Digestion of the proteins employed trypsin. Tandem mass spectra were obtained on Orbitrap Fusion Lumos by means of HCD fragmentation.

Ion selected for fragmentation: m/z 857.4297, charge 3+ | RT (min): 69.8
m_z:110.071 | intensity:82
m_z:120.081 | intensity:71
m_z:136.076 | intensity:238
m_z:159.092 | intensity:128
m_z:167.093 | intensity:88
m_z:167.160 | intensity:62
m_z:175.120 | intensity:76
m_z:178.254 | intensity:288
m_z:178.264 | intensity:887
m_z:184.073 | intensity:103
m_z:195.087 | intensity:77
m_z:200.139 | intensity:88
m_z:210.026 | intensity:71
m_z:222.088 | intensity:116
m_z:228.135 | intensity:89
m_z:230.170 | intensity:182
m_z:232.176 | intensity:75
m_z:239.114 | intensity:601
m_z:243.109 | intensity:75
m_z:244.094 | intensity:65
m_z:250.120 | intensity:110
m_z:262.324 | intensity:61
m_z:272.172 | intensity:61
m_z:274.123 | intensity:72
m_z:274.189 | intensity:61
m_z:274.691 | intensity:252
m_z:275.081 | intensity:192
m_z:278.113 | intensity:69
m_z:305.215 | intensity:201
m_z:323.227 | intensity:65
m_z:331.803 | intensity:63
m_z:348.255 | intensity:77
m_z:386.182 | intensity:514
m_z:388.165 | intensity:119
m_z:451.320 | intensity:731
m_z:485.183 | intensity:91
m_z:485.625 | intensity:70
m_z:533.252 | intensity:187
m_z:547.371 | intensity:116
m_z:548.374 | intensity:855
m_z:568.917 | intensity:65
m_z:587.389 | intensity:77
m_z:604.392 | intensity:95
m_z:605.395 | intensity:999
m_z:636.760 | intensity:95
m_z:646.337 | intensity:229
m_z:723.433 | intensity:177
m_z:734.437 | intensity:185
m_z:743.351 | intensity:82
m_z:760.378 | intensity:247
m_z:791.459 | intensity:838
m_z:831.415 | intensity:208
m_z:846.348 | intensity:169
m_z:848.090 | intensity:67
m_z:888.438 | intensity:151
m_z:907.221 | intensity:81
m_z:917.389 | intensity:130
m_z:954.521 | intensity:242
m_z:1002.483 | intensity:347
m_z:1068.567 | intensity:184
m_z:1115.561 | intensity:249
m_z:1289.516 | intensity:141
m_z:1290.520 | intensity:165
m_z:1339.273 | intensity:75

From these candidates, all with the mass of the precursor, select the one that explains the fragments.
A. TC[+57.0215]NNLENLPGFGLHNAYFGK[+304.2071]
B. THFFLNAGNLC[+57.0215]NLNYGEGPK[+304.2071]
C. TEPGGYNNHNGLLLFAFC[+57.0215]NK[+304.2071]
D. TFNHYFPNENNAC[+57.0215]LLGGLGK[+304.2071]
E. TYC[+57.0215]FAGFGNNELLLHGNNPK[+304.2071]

B fits best. In terms of matched b and y ions, the counts are 2 for A, 17 for B, 1 for C, 2 for D and 3 for E.

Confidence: very strong, 99%
Peak labels:
m/z 605.395: y3
m/z 548.374: y2
m/z 791.459: y5
m/z 451.320: y1
m/z 239.114: b2
m/z 386.182: b3
m/z 1002.483: b9
m/z 274.691: y2++
m/z 1115.561: b10
m/z 760.378: b6
m/z 954.521: y6
m/z 136.076: immonium Y
m/z 646.337: b5
m/z 831.415: b7
m/z 305.215: intact tag
m/z 275.081: int(C[+57.0215]N)
m/z 533.252: b4
m/z 734.437: y4
m/z 1068.567: y7
m/z 888.438: b8
m/z 388.165: int(NLC[+57.0215])
m/z 250.120: int(NY-CO)
m/z 228.135: int(LN)
m/z 200.139: int(LN-CO)
m/z 743.351: b6-NH3
m/z 110.071: immonium H
m/z 243.109: int(NAG)
m/z 274.123: int(LC[+57.0215])
m/z 120.081: immonium F
m/z 278.113: int(NY)
m/z 244.094: int(GEG)